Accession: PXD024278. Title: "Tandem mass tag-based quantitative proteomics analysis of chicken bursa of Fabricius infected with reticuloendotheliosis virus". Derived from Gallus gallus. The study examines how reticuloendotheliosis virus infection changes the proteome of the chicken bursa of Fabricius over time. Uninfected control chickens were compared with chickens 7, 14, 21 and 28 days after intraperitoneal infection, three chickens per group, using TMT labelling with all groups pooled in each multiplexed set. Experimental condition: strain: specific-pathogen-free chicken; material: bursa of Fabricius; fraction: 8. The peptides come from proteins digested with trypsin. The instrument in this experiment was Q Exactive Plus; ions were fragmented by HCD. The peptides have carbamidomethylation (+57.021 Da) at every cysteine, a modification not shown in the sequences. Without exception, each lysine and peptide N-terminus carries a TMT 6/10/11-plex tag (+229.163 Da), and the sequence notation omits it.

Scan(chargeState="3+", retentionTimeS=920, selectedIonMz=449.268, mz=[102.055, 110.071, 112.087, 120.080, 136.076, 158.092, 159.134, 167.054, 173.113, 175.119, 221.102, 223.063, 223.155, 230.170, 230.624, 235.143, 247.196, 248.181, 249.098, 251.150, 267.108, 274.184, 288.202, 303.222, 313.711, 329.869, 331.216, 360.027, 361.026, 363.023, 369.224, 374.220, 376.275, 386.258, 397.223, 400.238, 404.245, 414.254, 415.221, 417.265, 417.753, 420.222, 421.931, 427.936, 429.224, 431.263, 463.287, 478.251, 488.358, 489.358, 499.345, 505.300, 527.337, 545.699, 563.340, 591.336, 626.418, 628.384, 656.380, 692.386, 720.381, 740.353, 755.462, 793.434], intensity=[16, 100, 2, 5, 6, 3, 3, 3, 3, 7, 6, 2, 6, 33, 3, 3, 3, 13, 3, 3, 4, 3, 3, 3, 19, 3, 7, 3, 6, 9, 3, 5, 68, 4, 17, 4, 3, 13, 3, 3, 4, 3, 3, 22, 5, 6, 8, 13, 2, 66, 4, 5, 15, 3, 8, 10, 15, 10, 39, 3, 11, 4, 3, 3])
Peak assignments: {"imm. E": 102.055, "imm. H": 110.071, "HL-28 internal": 223.155, "tag ion": 230.170, "EH-18 internal": 249.098, "HL internal": 251.150, "EH internal": 267.108, "a1": 303.222, "y3^2": 313.711, "b1": 331.216, "y4-18^2": 369.224, "y1": 376.275, "b2-64": 414.254, "b5-18^2": 420.222, "precursor-64^3": 427.936, "b5^2": 429.224, "b2": 478.251, "y2": 489.358, "b3-64": 527.337, "a3": 563.340, "b3": 591.336, "y3": 626.418, "b4-64": 656.380, "a4": 692.386, "b4": 720.381, "y4": 755.462, "b5-64": 793.434}
Match: TM(ox)LEHLK (99%)
Stretches of unproven order: none